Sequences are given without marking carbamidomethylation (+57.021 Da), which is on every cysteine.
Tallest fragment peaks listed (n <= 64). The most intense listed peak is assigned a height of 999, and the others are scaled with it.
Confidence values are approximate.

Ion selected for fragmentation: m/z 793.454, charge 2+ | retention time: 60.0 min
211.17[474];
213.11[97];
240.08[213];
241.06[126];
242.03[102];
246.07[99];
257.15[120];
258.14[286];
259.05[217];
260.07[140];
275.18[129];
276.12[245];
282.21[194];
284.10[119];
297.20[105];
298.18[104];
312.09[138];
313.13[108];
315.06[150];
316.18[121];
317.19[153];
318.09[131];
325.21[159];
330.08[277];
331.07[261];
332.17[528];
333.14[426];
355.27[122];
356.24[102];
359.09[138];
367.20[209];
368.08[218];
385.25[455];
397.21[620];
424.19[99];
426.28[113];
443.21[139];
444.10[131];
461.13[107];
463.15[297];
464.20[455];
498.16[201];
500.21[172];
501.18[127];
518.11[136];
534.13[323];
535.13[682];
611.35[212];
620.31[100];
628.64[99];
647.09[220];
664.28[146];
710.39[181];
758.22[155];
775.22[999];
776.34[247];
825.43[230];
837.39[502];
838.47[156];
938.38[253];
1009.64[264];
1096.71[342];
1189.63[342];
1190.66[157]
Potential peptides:
* PLADPAAIPLYFVAK (prob. 50%)
* something unlisted (prob. 50%)
Annotation:
m/z 397.21: b(4)
m/z 837.39: y(7)
m/z 211.17: b(2)
m/z 464.20: y(4)
m/z 1189.63: y(11)
m/z 282.21: b(3)
m/z 1190.66: y(11) isotope
m/z 838.47: y(7) isotope
m/z 317.19: y(3)

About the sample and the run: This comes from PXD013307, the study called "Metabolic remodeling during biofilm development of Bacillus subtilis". Sample origin: Bacillus subtilis subsp. subtilis NCIB 3610 = ATCC 6051 = DSM 10. Sample details: strain: NCIB 3610; material: pellicle biofilm cells; time: 28 h. Cleaved with trypsin. The technique used to fragment the peptides was HCD. The fragment scans are low resolution (about ±0.5 m/z).